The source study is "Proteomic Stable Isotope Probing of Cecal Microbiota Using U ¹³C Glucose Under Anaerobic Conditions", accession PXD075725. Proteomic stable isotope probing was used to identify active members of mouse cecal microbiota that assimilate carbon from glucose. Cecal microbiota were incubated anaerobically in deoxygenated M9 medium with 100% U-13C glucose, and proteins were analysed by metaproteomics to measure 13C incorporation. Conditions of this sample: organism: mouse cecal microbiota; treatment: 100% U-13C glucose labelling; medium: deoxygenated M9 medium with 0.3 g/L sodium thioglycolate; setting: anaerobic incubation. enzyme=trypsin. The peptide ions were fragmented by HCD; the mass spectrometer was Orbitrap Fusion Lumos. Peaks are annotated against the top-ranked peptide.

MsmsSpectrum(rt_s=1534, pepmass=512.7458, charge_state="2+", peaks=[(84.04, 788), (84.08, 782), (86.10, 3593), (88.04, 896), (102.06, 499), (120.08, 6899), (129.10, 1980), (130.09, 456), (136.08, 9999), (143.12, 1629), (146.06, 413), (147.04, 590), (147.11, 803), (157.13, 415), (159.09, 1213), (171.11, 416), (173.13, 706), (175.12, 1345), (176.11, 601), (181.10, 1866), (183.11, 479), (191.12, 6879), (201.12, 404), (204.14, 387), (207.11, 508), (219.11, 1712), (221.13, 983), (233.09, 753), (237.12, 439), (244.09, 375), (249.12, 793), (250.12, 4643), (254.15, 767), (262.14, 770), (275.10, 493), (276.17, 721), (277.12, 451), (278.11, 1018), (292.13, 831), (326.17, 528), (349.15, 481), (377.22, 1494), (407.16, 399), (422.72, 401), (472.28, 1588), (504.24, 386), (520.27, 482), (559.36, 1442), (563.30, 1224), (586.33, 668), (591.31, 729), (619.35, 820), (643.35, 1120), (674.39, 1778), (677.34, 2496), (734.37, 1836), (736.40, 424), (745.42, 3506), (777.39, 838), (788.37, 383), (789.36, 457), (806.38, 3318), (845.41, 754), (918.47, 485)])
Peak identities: {"84.04": "immonium E-18", "102.06": "immonium E", "120.08": "immonium F", "159.09": "immonium W", "175.12": "y1", "191.12": "a2", "219.11": "b2", "276.17": "y2", "377.22": "y3", "504.24": "prec-17^2", "563.30": "y4", "677.34": "y5", "788.37": "y6-18", "789.36": "y6-17", "806.38": "y6"}
Interpretation: AFENWTTR (very high, 99%)
Modified residues: none; Molecular formula: C46H65N13O14; Monoisotopic mass: 1023.4774 Da; Precursor mass error: -0.3 ppm; Share of listed intensity explained: 34%